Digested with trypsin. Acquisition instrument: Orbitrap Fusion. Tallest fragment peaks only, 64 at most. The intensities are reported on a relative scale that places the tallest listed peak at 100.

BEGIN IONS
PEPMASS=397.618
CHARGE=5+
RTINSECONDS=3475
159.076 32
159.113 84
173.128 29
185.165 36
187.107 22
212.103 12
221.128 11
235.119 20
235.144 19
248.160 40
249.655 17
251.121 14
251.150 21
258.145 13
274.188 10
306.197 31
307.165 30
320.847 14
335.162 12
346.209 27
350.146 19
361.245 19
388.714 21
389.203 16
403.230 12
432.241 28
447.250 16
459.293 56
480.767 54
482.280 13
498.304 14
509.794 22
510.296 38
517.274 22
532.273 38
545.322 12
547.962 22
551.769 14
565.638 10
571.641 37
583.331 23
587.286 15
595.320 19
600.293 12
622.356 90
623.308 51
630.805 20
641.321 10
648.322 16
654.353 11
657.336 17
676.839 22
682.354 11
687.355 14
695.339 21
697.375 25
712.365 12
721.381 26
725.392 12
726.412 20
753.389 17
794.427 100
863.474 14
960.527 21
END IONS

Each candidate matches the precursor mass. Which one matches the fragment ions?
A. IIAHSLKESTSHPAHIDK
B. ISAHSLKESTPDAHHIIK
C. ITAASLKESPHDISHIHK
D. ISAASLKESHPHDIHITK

D, which is ISAASLKESHPHDIHITK.

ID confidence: 0.99
Peaks accounted for: 173.128 is a2, 248.160 is y2, 249.655 is y4++, 306.197 is y5++, 320.847 is y8+++, 350.146 is int PHD, 361.245 is y3, 432.241 is y7++, 480.767 is y8++, 498.304 is y4, 547.962 is y14+++, 571.641 is y15+++, 595.320 is y16+++, 600.293 is int PHDIH, 657.336 is y11++, 721.381 is y12++, 726.412 is y6, 863.474 is y7, 960.527 is y8
Apparently also in the isolation window: SVIVPNTGHLR, charge 3, m/z 398.23; its peaks: 187.107 is b2, 482.280 is y4, 583.331 is y5, 697.375 is y6, 794.427 is y7